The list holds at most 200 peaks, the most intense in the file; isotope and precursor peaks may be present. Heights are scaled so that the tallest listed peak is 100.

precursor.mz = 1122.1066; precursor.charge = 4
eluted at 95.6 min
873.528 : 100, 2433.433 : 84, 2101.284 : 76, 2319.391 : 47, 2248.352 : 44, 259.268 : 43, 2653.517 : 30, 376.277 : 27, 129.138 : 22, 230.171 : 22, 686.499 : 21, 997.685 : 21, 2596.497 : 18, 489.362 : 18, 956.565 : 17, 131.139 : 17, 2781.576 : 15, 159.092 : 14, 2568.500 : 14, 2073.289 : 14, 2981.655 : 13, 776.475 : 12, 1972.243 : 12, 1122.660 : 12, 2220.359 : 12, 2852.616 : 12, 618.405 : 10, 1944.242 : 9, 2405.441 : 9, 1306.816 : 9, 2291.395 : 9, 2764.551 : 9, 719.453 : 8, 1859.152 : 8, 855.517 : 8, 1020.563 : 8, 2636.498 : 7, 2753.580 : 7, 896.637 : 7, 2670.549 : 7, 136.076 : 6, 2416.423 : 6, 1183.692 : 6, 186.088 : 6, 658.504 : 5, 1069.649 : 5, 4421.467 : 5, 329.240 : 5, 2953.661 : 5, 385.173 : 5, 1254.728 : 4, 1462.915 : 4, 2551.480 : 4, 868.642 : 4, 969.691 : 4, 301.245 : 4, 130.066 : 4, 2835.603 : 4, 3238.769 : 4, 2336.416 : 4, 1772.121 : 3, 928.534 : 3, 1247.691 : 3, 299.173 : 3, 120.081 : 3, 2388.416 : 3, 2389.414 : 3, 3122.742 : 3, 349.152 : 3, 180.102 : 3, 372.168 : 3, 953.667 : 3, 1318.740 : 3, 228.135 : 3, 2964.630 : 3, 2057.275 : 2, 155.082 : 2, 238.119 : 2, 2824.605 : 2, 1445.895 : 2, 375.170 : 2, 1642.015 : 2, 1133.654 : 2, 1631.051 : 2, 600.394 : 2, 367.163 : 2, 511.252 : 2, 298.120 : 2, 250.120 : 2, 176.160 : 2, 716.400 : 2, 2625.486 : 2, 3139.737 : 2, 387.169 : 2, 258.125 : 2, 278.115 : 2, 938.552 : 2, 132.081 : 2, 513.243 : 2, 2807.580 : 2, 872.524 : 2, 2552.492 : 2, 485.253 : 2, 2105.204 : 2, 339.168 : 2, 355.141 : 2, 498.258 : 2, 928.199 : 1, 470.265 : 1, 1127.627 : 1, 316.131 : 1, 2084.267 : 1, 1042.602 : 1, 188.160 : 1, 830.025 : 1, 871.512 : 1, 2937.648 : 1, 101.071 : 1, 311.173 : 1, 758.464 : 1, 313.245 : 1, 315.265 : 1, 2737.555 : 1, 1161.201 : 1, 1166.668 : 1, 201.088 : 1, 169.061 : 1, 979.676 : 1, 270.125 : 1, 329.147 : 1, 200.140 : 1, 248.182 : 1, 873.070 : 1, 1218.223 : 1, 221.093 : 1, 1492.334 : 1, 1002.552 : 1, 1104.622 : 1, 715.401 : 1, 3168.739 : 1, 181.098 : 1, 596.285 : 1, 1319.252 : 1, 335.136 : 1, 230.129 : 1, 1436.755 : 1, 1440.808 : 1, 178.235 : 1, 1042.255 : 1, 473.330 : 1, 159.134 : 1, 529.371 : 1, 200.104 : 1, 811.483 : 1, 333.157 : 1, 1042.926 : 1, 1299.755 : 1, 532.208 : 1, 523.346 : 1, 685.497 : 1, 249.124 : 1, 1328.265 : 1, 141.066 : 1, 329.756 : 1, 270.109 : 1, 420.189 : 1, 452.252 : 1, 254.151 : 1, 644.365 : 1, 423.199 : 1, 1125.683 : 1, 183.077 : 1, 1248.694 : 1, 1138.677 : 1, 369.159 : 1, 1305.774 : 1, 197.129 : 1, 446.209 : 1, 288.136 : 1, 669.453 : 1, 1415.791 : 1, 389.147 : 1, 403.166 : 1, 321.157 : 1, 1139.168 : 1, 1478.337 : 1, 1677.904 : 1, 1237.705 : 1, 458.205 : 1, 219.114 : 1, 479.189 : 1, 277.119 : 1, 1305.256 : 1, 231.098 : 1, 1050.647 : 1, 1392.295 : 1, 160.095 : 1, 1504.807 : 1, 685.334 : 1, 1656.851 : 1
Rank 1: (+229.16)-VK(+229.16)PLTPPDRPVLSIEFANYGQAEWANLM(+15.99)PGTEIK(+229.16)
Reliability: 90%
PTMs: a TMT 6/10/11-plex tag on the N-terminus, a TMT 6/10/11-plex tag on K2, oxidation on M28 and a TMT 6/10/11-plex tag on K34
Intensity explained: 84%
Bonds covered: 29 of 33
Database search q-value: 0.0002
Protein match: D-aminopeptidase (dppA, P26902)
Protein's organism: Bacillus subtilis
Measured neutral mass: 4484.397 Da
Residues the ladder does not order: P3-L4, P6-D8, P10-V11
Marked peaks:
mz,ion
101.071,Imm-Q
120.081,Imm-F
129.138,tag reporter
131.139,tag reporter
136.076,Imm-Y
155.082,int PG
159.092,Imm-W
160.095,Imm-W isotope
183.077,int AE-H2O
186.088,int AN
197.129,int PV
200.104,int QA
200.140,int NL-CO
201.088,int AE
219.114,int FA
221.093,int YG
228.135,int NL
230.129,int WA-CO
230.171,tag ion
231.098,int TE
249.124,int EF-CO
250.120,int NY-CO
258.125,int WA
277.119,int EF
278.115,int NY
288.136,int EW-CO
298.120,int EW-H2O
299.173,int ANL
301.245,a1
316.131,int EW
329.147,int QAE
329.240,b1
333.157,int FAN
335.136,int NYG
349.152,int ANY
369.159,int AEW-H2O
372.168,int WAN
375.170,int NLM(+15.99)
376.277,y1
385.173,int PGTE
387.169,int AEW
403.166,int M(+15.99)PGT
420.189,int YGQA
446.209,int ANLM(+15.99)
458.205,int AEWA
485.253,int WANL
489.362,y2
498.258,int PGTEI
600.394,y3-H2O
618.405,y3
658.504,a2
669.453,int K(+229.16)PLT
686.499,b2
719.453,y4
758.464,y5-H2O
776.475,y5
830.025,b11^2
855.517,y6-H2O
868.642,a4
873.528,y6
896.637,b4
956.565,y7-CH4SO
969.691,a5
979.676,b5-H2O
997.685,b5
1002.552,y7-H2O
1020.563,y7
1069.649,y8-CH4SO
1133.654,y8
1183.692,y9-CH4SO
1247.691,y9
1248.694,y9 isotope
1254.728,y10-CH4SO
1306.816,b8
1318.740,y10
1440.808,y11-CH4SO
1445.895,b9-NH3
1462.915,b9
1504.807,y11
1642.015,b11-NH3
1772.121,b12
1859.152,b13
1944.242,a14
1972.243,b14
2073.289,a15
2084.267,b15-NH3
2101.284,b15
2220.359,a16
2248.352,b16
2291.395,a17
2319.391,b17
2405.441,a18
2416.423,b18-NH3
2433.433,b18
2568.500,a19
2596.497,b19
2636.498,b20-NH3
2653.517,b20
2753.580,a21
2764.551,b21-NH3
2781.576,b21
2824.605,a22
2835.603,b22-NH3
2852.616,b22
2953.661,a23
2964.630,b23-NH3
2981.655,b23
3238.769,b25

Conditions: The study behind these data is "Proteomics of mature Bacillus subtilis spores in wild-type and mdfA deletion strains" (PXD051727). Species of origin: Bacillus subtilis PY79. The study asks how metabolic differentiation during sporulation, which depends on the mdfA (yjbA) gene, affects the proteome of mature Bacillus subtilis spores. Wild-type and mdfA deletion spores were labelled with two TMT10plex tags (129C and 130N), combined, and split into eight high-pH reversed-phase fractions. Recorded for this sample: strain: PY79; material: mature spores; extract: high pH reversed-phase peptide fraction; fraction: 7. Enzyme: trypsin. These spectra were measured on Orbitrap Fusion.